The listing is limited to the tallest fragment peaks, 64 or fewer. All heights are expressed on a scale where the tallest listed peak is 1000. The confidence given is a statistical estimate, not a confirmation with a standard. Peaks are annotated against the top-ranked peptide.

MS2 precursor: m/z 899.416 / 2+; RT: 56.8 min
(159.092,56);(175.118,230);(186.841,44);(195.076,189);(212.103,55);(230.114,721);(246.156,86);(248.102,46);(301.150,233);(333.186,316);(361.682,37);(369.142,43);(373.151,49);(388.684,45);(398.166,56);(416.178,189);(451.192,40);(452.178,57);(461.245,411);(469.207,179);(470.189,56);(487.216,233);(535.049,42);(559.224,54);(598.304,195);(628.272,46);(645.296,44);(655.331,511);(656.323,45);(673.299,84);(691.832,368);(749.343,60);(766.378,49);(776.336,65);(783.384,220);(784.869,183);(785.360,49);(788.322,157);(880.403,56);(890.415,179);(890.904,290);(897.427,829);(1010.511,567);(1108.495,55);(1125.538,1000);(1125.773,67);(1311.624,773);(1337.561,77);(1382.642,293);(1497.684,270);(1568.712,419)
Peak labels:
  175.118 y1 +R
  246.156 y2 +A
  333.186 y3 +S
  461.245 y4 +Q
  598.304 y5 +H
  655.331 y6 +G
  783.384 y7 +Q
  897.427 y8 +N
  1010.511 y9 +I
  1125.538 y10 +D
  1311.624 y11 +W
  656.323 y11++
  1382.642 y12 +A
  691.832 y12++
  1497.684 y13 +D
  749.343 y13++
  1568.712 y14 +A
  784.869 y14++
  230.114 b2 +TQ
  301.150 b3 +A
  416.178 b4 +D
  487.216 b5 +A
  673.299 b6 +W
  788.322 b7 +D
  1337.561 b12
  880.403 y8-NH3
  1108.495 y10-NH3
  776.336 y14-NH3++
  212.103 b2-H2O
  398.166 b4-H2O
  469.207 b5-H2O
  470.189 b5-NH3
  645.296 a6
  890.415 precursor-H2O++
  890.904 precursor-NH3++
  373.151 internal DAW
  159.092 immonium W
Best match: TQADAWDINQGHQSAR (very strong)
Chemical formula: C74H112N26O27 | Calculated monoisotopic mass: 1796.8190 Da | Matched intensity: 92% | Backbone bonds with an ion: 14 of 15 | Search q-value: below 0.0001 | Protein's organism: Escherichia coli | Precursor neutral mass: 1796.817 Da

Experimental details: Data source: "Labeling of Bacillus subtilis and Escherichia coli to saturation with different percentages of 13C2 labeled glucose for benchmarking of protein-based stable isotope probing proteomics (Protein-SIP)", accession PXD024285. Species in the dataset: Escherichia coli and Bacillus subtilis subsp. subtilis 6051-HGW. Experimental condition: strain: K12; material: cells; medium: M9 minimal medium with glucose; treatment: glucose-2-13C labeling; dose: 0% 13C2 glucose (natural abundance). Digest: trypsin. For these measurements the instrument was Q Exactive Plus and fragmentation was done by HCD.